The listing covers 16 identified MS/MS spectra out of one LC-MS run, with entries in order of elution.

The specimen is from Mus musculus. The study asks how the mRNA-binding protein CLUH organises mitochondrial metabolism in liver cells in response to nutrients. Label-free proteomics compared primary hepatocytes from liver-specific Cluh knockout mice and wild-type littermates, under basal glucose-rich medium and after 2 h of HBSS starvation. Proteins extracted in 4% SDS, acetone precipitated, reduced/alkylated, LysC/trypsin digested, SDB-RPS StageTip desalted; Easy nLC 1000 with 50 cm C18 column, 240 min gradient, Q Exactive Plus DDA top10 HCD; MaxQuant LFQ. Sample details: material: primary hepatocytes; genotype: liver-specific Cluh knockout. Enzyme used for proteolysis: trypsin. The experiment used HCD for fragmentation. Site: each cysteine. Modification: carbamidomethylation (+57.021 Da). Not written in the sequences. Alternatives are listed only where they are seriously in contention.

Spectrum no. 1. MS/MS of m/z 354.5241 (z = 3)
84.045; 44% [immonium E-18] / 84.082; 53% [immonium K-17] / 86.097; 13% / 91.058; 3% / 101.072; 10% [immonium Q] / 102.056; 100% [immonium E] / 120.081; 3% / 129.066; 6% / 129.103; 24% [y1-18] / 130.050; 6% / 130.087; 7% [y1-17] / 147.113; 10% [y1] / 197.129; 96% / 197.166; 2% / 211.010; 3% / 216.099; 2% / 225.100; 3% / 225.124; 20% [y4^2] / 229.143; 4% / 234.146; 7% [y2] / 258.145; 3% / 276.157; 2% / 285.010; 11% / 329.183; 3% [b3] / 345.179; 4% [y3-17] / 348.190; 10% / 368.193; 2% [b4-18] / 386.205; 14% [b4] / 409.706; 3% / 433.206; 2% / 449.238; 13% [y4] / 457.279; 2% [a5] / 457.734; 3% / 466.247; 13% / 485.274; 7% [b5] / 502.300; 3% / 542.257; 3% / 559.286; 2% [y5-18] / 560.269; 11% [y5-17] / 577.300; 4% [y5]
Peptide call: KAEGVQSQSK
Confidence: 0.99
Organism: Mus musculus | Precursor neutral mass: 1060.550 Da

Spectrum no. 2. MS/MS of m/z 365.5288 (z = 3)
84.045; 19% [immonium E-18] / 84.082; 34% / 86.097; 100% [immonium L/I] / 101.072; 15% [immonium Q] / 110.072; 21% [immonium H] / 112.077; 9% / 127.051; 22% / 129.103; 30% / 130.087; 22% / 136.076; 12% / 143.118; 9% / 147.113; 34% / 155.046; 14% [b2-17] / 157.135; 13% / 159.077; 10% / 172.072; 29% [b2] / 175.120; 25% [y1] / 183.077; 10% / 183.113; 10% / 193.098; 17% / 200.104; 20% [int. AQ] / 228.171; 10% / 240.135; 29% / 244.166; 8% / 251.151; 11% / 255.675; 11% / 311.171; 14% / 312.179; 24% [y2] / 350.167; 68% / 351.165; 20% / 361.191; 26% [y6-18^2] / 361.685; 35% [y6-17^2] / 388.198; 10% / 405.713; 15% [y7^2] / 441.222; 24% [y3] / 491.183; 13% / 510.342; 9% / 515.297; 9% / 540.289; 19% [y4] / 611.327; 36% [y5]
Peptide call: GNLAQAVEHR
Confidence: 0.99
Organism: Mus musculus | Precursor neutral mass: 1093.565 Da

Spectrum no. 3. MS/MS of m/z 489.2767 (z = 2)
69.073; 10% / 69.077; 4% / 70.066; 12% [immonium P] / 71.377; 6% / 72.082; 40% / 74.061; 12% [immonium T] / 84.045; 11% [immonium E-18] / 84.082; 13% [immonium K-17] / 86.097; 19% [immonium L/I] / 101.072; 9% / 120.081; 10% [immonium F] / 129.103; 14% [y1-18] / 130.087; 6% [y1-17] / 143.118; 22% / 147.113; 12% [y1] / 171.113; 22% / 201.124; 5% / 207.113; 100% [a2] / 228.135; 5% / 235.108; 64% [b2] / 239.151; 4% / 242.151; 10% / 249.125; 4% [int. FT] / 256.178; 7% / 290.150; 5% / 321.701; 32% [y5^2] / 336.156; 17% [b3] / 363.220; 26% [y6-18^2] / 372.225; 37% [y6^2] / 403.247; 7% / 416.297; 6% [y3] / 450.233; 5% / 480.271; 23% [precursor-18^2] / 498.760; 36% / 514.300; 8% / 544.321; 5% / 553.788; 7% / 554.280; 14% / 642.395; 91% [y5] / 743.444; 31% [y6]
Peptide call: SFTPERIK
Confidence: 0.98
Organism: Mus musculus | Precursor neutral mass: 976.539 Da

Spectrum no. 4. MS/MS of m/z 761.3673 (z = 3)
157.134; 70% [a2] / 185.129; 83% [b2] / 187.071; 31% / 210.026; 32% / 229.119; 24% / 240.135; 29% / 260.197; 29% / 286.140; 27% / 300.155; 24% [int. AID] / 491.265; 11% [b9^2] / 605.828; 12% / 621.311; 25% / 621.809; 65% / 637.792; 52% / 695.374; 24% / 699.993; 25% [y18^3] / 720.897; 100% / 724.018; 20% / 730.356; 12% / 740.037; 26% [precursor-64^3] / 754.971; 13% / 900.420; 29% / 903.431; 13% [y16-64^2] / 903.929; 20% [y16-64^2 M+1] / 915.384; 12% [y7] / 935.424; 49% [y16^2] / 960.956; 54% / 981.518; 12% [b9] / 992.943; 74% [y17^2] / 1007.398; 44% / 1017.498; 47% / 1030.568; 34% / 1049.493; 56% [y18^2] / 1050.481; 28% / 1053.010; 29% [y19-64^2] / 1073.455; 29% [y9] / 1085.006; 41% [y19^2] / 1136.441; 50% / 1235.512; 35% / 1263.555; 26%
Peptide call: IAIDAGFRHIDSASM(+15.99)YQNEK
Confidence: 0.90
Organism: Mus musculus | Precursor neutral mass: 2281.080 Da

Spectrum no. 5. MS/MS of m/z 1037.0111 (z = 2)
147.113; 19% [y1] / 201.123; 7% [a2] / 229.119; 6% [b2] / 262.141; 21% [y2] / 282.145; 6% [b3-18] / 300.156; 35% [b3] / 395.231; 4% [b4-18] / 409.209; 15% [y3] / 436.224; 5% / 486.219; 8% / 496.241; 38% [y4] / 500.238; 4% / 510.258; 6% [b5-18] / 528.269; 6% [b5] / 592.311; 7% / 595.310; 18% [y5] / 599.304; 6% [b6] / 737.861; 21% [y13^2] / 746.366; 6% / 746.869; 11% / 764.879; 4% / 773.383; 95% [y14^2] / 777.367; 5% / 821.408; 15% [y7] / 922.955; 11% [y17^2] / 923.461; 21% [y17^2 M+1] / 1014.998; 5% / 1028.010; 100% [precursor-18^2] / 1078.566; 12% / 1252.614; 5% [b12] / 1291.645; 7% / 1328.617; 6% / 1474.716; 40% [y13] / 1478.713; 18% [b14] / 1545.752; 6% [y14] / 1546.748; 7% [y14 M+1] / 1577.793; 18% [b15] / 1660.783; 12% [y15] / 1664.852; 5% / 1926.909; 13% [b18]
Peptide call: EVALDAPSPDRTPEVSFDK
Confidence: 0.99
Organism: Mus musculus | Precursor neutral mass: 2072.008 Da

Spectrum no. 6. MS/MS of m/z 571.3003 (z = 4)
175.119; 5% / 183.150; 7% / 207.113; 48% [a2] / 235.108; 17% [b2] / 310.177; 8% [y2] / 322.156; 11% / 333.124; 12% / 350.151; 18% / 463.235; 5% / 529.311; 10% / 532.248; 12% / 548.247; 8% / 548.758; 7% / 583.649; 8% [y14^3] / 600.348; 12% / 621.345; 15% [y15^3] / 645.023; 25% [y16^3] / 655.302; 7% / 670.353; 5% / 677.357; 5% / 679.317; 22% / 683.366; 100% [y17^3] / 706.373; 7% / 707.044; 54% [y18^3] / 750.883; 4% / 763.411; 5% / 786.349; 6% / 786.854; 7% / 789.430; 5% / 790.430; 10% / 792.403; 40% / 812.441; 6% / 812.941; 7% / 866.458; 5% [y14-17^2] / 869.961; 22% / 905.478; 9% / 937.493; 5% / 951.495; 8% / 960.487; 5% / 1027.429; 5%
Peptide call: YADALQEIIRERDVSVNYK
Confidence: 0.90
Organism: Mus musculus | Precursor neutral mass: 2281.172 Da

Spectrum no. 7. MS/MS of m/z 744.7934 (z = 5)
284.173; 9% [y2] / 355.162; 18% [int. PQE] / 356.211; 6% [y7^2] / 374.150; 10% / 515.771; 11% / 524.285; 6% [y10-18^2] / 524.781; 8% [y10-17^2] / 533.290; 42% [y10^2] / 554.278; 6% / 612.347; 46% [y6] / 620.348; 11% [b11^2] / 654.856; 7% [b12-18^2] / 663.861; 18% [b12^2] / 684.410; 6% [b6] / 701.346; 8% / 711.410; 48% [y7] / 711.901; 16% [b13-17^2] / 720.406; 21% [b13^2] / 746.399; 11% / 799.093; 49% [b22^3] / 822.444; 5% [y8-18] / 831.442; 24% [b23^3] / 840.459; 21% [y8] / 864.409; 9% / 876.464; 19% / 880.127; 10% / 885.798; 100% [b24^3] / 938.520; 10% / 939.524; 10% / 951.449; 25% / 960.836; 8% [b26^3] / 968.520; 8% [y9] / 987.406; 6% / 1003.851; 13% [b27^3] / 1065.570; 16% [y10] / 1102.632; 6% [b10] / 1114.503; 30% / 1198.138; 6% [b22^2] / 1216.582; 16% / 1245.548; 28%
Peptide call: RSEVVILFSAHSLPMSVVNRGDPYPQEVGATVHK
Confidence: 0.90
Organism: Mus musculus | Precursor neutral mass: 3718.931 Da

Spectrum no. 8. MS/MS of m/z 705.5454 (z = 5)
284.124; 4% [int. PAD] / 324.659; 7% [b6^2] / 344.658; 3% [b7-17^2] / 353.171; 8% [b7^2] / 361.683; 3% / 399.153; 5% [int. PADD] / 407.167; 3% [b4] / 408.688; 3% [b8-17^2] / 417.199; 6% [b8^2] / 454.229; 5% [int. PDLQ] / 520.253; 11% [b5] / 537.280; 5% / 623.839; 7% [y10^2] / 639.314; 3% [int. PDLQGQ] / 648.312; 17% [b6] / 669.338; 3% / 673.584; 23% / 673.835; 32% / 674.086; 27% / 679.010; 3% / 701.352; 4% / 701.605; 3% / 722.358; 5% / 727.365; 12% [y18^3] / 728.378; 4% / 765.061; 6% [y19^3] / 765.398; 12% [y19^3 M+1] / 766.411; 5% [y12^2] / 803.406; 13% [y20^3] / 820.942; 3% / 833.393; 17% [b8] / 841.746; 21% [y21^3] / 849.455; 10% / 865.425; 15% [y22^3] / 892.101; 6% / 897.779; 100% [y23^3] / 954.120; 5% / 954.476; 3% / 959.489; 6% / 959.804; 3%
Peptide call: GHPDLQGQPADDIFESIGDRELRQVFEGQNR
Confidence: 0.90
Organism: Mus musculus | Precursor neutral mass: 3522.691 Da

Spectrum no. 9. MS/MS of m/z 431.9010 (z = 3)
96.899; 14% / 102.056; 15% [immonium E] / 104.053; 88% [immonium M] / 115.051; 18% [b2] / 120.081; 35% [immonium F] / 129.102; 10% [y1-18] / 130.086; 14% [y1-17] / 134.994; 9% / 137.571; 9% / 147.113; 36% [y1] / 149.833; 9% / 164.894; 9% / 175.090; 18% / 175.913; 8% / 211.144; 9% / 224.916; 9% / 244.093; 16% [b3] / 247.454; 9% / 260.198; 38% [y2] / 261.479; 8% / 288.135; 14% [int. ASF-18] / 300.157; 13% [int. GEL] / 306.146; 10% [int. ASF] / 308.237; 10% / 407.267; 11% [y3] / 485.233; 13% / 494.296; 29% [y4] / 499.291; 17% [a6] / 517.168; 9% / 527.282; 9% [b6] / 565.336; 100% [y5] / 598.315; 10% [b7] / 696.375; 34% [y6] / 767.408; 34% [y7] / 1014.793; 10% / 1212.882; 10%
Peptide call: GGELGLAMASFLK
Confidence: 0.99
Precursor neutral mass: 1292.681 Da

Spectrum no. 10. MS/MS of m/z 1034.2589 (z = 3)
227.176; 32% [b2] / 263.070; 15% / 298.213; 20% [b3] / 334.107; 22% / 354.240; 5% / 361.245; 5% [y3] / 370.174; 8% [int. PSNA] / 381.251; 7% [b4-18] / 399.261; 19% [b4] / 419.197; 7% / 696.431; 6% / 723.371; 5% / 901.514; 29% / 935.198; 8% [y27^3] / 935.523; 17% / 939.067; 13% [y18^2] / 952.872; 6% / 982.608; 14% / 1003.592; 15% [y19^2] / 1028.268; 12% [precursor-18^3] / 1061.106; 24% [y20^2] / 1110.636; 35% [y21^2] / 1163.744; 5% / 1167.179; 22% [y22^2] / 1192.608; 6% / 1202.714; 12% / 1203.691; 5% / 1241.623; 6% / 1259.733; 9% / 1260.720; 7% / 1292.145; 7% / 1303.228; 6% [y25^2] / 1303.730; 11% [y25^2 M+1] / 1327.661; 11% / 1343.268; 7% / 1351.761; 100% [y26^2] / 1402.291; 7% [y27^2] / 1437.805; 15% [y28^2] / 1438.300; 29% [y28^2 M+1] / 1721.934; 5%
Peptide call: LIATPSNALVDEPVSIRATGLPPSQIVTIK
Confidence: 0.90
Precursor neutral mass: 3099.755 Da

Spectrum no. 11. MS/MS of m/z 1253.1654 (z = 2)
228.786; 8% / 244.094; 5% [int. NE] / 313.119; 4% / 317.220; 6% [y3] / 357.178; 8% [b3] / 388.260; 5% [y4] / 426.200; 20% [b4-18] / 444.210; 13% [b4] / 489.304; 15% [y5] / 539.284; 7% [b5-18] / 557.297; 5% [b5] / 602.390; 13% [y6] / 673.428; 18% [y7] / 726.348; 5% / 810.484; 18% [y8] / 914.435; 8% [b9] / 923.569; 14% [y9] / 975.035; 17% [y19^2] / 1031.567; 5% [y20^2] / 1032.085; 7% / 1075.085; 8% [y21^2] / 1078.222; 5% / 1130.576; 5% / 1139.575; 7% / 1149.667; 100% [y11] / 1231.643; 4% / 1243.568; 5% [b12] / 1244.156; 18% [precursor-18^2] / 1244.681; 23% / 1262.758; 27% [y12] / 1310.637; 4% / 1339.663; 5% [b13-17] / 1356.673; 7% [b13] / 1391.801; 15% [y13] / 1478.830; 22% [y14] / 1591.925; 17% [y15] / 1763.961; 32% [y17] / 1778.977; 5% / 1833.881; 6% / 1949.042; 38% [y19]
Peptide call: INESIGQGDLSELPELHALTAGLK
Confidence: 0.99
Precursor neutral mass: 2504.316 Da

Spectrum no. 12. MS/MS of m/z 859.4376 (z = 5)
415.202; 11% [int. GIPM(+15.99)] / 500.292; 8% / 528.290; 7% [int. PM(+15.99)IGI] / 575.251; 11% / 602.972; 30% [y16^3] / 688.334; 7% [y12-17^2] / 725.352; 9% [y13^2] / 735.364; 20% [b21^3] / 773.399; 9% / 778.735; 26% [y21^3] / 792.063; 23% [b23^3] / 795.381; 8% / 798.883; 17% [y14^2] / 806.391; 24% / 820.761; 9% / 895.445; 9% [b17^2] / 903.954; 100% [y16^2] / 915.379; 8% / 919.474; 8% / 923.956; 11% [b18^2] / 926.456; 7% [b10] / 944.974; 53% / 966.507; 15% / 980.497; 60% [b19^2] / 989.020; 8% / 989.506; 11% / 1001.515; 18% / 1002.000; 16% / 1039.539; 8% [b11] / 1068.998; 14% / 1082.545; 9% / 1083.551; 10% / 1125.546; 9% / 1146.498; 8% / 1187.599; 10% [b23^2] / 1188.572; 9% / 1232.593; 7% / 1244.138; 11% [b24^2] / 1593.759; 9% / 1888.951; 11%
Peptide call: AFITHGGANGLYEAIHHGIPM(+15.99)IGIPLFGEQHDNIAHMVAK
Confidence: 0.90
Organism: Mus musculus | Precursor neutral mass: 4292.152 Da

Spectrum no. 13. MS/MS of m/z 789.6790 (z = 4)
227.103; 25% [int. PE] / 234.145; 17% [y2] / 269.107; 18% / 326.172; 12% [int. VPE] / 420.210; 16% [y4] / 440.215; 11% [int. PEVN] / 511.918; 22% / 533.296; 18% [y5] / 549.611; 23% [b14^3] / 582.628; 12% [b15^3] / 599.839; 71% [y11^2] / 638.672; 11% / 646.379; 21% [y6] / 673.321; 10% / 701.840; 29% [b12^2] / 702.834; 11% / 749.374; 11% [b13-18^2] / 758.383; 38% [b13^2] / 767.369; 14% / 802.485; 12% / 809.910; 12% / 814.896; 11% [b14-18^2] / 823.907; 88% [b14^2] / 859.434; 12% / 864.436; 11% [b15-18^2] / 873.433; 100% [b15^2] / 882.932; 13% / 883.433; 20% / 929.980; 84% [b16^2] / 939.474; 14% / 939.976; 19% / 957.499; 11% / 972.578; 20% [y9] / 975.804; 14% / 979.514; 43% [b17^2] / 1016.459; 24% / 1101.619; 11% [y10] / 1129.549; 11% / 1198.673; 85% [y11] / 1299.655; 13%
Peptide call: EIVEHLSERGHDIMVLVPEVNLLLGESK
Confidence: 0.90
Precursor neutral mass: 3154.687 Da
Probable second peptide in the scan: MHAAYIRPGGVHQDLPLGLLDDIYEFSK (4+, m/z 789.66): b2 269.11, y5 673.32, y8 1016.46, y9 1129.55, y11 1299.66

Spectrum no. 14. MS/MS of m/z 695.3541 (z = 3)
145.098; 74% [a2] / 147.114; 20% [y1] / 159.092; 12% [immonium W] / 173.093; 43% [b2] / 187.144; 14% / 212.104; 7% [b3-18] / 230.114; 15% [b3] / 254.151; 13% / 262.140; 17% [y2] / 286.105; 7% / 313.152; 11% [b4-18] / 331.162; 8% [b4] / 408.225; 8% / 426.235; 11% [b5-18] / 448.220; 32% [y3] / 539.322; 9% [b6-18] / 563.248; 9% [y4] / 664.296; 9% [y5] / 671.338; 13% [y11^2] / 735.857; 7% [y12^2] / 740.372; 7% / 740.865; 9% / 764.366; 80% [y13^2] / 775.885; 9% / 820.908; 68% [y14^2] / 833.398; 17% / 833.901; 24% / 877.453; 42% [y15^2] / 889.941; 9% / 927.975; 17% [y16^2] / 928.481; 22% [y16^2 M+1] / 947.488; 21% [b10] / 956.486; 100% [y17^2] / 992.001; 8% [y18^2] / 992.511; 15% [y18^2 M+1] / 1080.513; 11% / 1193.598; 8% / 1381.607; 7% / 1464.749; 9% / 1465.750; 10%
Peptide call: TAGTLLGEGFRAFVTDWDK
Confidence: 0.99
Organism: Mus musculus | Precursor neutral mass: 2083.040 Da

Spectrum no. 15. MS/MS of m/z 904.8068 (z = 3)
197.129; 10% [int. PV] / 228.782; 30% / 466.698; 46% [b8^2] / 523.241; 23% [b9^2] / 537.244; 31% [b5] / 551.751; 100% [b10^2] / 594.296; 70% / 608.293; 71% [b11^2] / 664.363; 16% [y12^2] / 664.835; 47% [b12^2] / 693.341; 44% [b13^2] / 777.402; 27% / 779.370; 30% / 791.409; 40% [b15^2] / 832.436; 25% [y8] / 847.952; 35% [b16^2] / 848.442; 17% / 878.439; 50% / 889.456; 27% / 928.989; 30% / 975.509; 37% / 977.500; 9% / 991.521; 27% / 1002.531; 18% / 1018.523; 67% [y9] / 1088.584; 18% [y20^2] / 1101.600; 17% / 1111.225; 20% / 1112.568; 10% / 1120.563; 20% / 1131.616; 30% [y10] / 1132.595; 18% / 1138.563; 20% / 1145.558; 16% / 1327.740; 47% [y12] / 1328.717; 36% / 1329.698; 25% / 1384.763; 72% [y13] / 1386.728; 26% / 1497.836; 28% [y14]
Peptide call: (-17.03)-QRGPDEEHLGILGPVIWAEVGDTIK
Confidence: 0.90
Organism: Mus musculus | Precursor neutral mass: 2711.399 Da

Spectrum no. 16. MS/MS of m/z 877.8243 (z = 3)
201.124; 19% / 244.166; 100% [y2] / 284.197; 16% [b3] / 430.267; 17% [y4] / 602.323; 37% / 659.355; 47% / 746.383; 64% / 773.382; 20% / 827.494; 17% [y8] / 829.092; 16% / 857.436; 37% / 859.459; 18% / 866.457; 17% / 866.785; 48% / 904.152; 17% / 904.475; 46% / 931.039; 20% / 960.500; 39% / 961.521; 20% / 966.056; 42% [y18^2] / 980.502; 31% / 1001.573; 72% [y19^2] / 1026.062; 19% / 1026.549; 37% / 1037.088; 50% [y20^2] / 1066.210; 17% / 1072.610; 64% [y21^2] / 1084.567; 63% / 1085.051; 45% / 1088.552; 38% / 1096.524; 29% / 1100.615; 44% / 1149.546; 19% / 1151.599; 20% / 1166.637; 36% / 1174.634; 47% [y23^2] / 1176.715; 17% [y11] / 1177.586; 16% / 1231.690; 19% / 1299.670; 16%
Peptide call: AVLGM(+15.99)AAAAEELLAQHLVQGVISVPK
Confidence: 0.90
Organism: Mus musculus | Precursor neutral mass: 2630.451 Da